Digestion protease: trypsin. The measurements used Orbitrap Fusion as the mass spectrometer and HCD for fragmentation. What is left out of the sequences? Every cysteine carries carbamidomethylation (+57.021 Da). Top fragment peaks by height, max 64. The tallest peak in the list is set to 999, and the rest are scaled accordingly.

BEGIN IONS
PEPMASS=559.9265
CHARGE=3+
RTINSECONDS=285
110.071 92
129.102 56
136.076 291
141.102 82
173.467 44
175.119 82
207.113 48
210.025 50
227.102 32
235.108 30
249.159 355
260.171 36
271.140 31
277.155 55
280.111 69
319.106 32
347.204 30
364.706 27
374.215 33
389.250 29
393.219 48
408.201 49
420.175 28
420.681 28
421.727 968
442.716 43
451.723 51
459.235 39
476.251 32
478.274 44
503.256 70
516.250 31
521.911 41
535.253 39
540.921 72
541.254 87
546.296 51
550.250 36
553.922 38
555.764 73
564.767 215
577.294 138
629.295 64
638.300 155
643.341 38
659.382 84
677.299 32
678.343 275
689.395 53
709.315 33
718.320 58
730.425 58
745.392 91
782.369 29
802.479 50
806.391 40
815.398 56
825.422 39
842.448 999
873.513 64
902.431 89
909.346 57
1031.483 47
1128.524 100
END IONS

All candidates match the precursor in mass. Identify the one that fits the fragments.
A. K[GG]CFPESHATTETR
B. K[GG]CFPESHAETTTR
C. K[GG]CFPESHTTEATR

C; K[GG]CFPESHTTEATR.

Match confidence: 99%
Fragment matches:
mz,ion
110.071,H immonium
175.119,y1
347.204,y3
408.201,y7(2+)
442.716,y8-H2O(2+)
451.723,y8(2+)
476.251,y4
516.250,y9(2+)
550.250,b3
553.922,precursor-H2O(3+)
555.764,y10-H2O(2+)
564.767,y10(2+)
577.294,y5
629.295,b4-H2O
638.300,y11(2+)
678.343,y6
709.315,y12-H2O(2+)
718.320,y12(2+)
815.398,y7
902.431,y8
1031.483,y9
1128.524,y10